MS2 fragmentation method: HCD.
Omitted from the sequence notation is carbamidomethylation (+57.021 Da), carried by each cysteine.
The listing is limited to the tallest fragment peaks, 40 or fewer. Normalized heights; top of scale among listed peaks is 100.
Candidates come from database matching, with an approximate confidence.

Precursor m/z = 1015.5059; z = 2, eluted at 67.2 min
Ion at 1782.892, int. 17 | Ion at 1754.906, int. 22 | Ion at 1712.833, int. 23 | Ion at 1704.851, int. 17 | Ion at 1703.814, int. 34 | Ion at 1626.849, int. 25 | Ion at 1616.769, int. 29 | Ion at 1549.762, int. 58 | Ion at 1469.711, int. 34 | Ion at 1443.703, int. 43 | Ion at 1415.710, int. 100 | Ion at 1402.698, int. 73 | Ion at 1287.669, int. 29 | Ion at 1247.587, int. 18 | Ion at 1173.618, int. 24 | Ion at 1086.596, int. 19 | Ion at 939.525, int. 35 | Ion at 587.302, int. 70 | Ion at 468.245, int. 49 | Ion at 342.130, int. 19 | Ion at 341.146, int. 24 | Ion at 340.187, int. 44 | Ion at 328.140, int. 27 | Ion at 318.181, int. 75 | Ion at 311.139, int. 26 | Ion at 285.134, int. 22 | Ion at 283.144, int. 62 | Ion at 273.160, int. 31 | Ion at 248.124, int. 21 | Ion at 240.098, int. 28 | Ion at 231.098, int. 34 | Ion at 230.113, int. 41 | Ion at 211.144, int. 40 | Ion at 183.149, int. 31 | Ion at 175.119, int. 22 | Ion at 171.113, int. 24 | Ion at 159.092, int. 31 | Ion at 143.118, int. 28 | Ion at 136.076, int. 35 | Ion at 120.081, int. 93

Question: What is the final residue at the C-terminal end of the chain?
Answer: Residue: threonine (T).

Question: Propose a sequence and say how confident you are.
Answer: {"GLFYFDNSFRPVPLEQT": "99%"}

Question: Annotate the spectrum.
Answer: 248.124 (y2); 587.302 (y5); 939.525 (y8); 1086.596 (y9); 1173.618 (y10); 1287.669 (y11); 1402.698 (y12); 1549.762 (y13); 1712.833 (y14); 171.113 (b2); 318.181 (b3); 1247.587 (b10); 1443.703 (b12); 1782.892 (b15); 230.113 (y2-H2O); 231.098 (y2-NH3); 143.118 (a2); 1415.710 (a12); 183.149 (internal PL-CO); 211.144 (internal PL); 283.144 (internal FY-CO); 311.139 (internal FY); 340.187 (internal PLE); 468.245 (internal PLEQ); 120.081 (immonium F); 136.076 (immonium Y)